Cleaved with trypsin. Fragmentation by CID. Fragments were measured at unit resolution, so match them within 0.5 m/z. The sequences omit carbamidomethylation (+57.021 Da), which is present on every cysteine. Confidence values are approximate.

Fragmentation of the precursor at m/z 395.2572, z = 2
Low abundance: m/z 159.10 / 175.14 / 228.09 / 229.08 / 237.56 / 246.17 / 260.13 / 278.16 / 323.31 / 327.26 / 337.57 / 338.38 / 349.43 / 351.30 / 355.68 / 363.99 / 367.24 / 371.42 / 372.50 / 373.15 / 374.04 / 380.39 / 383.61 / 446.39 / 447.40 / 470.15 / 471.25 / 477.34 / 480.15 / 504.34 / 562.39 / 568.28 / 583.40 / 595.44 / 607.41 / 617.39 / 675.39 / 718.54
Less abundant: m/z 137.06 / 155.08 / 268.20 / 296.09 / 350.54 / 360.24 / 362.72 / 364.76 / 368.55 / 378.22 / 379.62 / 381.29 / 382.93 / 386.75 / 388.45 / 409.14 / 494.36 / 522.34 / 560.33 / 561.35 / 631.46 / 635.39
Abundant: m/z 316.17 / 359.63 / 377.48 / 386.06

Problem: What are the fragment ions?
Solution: 386.06 parent-H2O++, 316.17 y5++, 359.63 y6++, 635.39 b6, 631.46 y5, 494.36 y4, 522.34 b5, 381.29 y3, 155.08 y1, 137.06 y1-H2O, 296.09 b3, 409.14 b4, 617.39 b6-H2O, 278.16 b3-H2O, 477.34 y4-NH3, 159.10 b2, 718.54 y6, 504.34 b5-H2O

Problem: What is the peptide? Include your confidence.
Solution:
1) ASHILIK(+8) (0.99)

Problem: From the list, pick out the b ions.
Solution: b2, b3, b4, b5 and b6.